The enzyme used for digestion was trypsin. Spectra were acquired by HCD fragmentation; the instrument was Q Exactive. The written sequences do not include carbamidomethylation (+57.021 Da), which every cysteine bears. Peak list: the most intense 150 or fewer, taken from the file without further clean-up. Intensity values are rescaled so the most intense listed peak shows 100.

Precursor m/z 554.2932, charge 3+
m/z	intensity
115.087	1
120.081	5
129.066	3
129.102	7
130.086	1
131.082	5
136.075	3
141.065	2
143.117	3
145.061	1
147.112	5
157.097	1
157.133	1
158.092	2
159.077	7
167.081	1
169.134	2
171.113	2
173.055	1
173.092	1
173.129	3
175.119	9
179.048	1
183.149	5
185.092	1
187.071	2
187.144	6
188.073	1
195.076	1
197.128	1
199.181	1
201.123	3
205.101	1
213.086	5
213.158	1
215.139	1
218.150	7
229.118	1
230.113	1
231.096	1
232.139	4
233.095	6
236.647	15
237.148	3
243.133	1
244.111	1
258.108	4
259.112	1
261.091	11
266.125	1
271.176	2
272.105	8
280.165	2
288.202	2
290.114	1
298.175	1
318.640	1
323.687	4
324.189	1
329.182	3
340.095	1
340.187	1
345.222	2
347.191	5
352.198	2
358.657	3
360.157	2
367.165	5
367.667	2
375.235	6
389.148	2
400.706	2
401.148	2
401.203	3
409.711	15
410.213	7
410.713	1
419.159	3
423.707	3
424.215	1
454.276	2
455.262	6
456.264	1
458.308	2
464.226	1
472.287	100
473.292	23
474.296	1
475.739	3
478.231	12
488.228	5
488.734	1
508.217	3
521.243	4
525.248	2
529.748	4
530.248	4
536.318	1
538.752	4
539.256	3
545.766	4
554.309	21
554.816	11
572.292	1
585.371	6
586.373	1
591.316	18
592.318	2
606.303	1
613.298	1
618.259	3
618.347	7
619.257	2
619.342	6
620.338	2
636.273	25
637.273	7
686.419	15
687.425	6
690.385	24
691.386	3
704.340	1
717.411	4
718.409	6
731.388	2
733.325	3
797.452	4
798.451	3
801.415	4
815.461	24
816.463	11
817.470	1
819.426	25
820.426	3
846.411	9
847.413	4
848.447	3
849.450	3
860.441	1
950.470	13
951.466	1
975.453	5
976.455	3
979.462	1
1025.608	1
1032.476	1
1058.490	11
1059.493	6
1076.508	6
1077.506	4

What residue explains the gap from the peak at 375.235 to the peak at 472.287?
It works out to 97.052, which fits proline (P) (residue mass 97.053).

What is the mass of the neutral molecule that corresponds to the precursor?
1659.858 Da, which is the difference m/z − 1.00728 multiplied by 3.

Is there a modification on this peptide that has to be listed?
No modifications to list.

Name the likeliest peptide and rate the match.
DGPTHQPIETIPSLR (prob. 0.99)

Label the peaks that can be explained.
| m/z | ion |
|---|---|
| 145.061 | a2 |
| 157.097 | internal PS-CO |
| 158.092 | y1-NH3 |
| 167.081 | internal PS-H2O |
| 173.055 | b2 |
| 173.129 | internal SL-CO |
| 175.119 | y1 |
| 185.092 | internal PS |
| 187.144 | internal TI-CO |
| 197.128 | internal TI-H2O |
| 201.123 | internal SL |
| 213.086 | internal ET-H2O |
| 215.139 | internal TI |
| 231.096 | internal ET |
| 236.647 | y4^2 |
| 237.148 | y4^2 iso1 |
| 243.133 | internal IE |
| 266.125 | internal HQ |
| 271.176 | y2-NH3 |
| 280.165 | internal IPS-H2O |
| 288.202 | y2 |
| 298.175 | internal IPS |
| 318.640 | b6^2 |
| 340.187 | internal PIE |
| 358.657 | b7-NH3^2 |
| 367.165 | b7^2 |
| 367.667 | b7^2 iso1 |
| 375.235 | y3 |
| 423.707 | b8^2 |
| 454.276 | y4-H2O |
| 455.262 | y4-NH3 |
| 456.264 | y4-NH3 iso1 |
| 464.226 | internal PTHQ |
| 472.287 | y4 |
| 473.292 | y4 iso1 |
| 474.296 | y4 iso2 |
| 488.228 | b9^2 |
| 488.734 | b9^2 iso1 |
| 508.217 | b5 |
| 529.748 | b10-H2O^2 |
| 530.248 | b10-H2O^2 iso1 |
| 538.752 | b10^2 |
| 539.256 | b10^2 iso1 |
| 585.371 | y5 |
| 586.373 | y5 iso1 |
| 618.259 | b6-H2O |
| 619.257 | b6-H2O iso1 |
| 636.273 | b6 |
| 637.273 | b6 iso1 |
| 686.419 | y6 |
| 687.425 | y6 iso1 |
| 733.325 | b7 |
| 797.452 | y7-H2O |
| 798.451 | y7-H2O iso1 |
| 815.461 | y7 |
| 816.463 | y7 iso1 |
| 817.470 | y7 iso2 |
| 846.411 | b8 |
| 847.413 | b8 iso1 |
| 975.453 | b9 |
| 976.455 | b9 iso1 |
| 1058.490 | b10-H2O |
| 1059.493 | b10-H2O iso1 |
| 1076.508 | b10 |
| 1077.506 | b10 iso1 |

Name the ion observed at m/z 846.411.
m/z 846.411, ion b8, the first 8 residues (DGPTHQPI), charge 1+.